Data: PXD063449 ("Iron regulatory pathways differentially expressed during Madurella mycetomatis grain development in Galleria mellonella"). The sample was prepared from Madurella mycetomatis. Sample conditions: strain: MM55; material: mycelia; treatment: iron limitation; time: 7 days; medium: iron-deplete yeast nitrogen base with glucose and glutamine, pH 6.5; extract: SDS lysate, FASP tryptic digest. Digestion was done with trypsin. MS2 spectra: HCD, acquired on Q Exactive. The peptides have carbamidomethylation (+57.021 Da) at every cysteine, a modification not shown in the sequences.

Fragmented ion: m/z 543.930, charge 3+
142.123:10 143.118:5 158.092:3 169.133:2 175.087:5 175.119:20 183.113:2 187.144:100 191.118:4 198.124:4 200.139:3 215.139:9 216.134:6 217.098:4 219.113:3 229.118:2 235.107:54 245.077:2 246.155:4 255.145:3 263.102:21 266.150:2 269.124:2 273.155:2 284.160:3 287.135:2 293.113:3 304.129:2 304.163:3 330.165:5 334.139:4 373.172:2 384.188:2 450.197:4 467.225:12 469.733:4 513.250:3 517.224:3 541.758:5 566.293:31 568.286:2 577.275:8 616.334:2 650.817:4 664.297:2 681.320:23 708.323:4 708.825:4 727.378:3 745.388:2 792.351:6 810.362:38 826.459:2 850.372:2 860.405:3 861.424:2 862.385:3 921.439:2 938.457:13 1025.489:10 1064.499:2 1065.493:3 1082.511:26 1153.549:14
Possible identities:
1) TIDFAGSKEDVYER (firm, 99%)
Elemental formula: C71H108N18O26
Calculated mass: 1628.7682 Da
Intensity explained: 87%
Protein: Ketol-acid reductoisomerase, mitochondrial (MMYC01_202957, A0A175WE38)
Position in protein: 60-73
Explained peaks: [(175.119, "y1"), (304.163, "y2"), (467.225, "y3"), (566.293, "y4"), (681.320, "y5"), (810.362, "y6"), (938.457, "y7"), (469.733, "y7^2+"), (1025.489, "y8"), (513.250, "y8^2+"), (1082.511, "y9"), (541.758, "y9^2+"), (1153.549, "y10"), (577.275, "y10^2+"), (650.817, "y11^2+"), (708.323, "y12^2+"), (215.139, "b2"), (330.165, "b3"), (1064.499, "b10"), (158.092, "y1-NH3"), (287.135, "y2-NH3"), (450.197, "y3-NH3"), (664.297, "y5-NH3"), (792.351, "y6-H2O"), (921.439, "y7-NH3"), (1065.493, "y9-NH3"), (187.144, "a2"), (191.118, "int(FA-CO)"), (198.124, "int(SK-H2O)"), (216.134, "int(SK)"), (219.113, "int(FA)"), (229.118, "int(ID)"), (235.107, "int(DF-CO)"), (245.077, "int(ED)"), (255.145, "int(GSK-H2O)"), (263.102, "int(DF)"), (273.155, "int(GSK)"), (293.113, "int(YE)"), (334.139, "int(DFA)"), (373.172, "int(KED)"), (708.825, "y12^2+ isotope")]